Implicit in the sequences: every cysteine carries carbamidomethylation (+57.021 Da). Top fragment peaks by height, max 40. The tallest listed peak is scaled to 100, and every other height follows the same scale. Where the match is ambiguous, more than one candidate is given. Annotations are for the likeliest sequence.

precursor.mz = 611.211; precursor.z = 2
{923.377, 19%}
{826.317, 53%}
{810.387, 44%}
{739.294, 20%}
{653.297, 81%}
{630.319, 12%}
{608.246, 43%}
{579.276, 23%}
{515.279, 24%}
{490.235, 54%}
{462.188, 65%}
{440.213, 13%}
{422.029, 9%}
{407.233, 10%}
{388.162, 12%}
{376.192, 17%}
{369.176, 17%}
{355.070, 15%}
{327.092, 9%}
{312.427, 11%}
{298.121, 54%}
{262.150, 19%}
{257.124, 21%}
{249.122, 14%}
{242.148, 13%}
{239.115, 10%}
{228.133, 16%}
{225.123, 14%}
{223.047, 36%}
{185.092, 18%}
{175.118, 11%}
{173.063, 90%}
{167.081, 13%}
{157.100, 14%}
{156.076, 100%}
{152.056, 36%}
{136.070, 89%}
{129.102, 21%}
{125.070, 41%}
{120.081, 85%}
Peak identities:
- y_1, 156.076
- y_2-18, 239.115
- y_2, 257.124
- b_3-98, 298.121
- y_3, 388.162
- y_8(2+), 462.188
- y_5, 608.246
- y_6, 739.294
- y_7, 826.317
- y_8, 923.377
Interpretation: S[Phospho]MPSMGYMTH (almost certain)
Mods: phosphorylation on S1 | Chemical formula: C47H73N12O18PS3 | Monoisotopic mass: 1220.4066 Da | Bond coverage: 7 of 9 | Protein's organism: Homo sapiens | Measured neutral mass: 1220.407 Da | Stretches of unproven order: S1-M2, G6-Y7

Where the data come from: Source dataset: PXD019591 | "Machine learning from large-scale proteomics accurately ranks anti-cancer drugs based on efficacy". Sample: Homo sapiens. Sample details: material: cancer cell line. Proteins were cut into peptides with trypsin. Data acquired on Q Exactive Plus.